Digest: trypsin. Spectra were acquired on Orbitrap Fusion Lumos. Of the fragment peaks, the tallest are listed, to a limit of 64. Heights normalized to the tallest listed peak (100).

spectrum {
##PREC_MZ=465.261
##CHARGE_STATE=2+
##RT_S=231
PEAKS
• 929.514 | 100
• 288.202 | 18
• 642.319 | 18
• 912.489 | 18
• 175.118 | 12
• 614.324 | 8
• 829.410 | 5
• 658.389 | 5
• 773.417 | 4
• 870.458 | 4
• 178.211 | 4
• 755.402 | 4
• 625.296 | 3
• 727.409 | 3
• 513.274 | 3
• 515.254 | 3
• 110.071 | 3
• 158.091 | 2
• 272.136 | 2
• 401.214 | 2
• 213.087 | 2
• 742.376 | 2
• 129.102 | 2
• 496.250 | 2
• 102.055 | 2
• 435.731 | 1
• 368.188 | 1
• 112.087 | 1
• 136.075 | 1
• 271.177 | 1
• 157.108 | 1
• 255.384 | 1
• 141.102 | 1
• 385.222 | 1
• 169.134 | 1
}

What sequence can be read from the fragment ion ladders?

The precursor, m/z 465.261 with charge state 2+, has neutral mass 928.507 Da.

y ladder as read from the C-terminus, with water plus a proton (19.018) as the base:
y1 175.118: +156.100 = R
y2 288.202: +113.084 = L/I
y 658.389: +370.187 = a gap (residues unknown)
y 773.417: +115.028 = D
Final y -> MH+: 156.10 = R

For the b series, read from the N-terminus and start from a proton (1.007):
b2 272.136: +271.129 = tentatively D + R, order unknown
b3 385.222: +113.086 = L/I
b4 513.274: +128.052 = Q
b5 642.319: +129.045 = E
b6 755.402: +113.083 = L/I
Remaining mass between the last b ion and MH+ - H2O: 156.10 = R

We match the spectrum to RDLQELR, calculated mass 928.509 Da. The masses do not tell L from I, so that choice is not read from the ladders.

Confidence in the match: firm, 99%
Labelled peaks: imm(E) (102.055), imm(R-NH3) (112.087), y1-H2O (157.108), y1-NH3 (158.091), y1 (175.118), y2-NH3 (271.177), b2 (272.136), y2 (288.202), b3-NH3 (368.188), b3 (385.222), b4-NH3 (496.250), b4 (513.274), a5 (614.324), b5-NH3 (625.296), b5 (642.319), y5 (658.389), a6 (727.409), b6 (755.402), y6 (773.417), prec (929.514)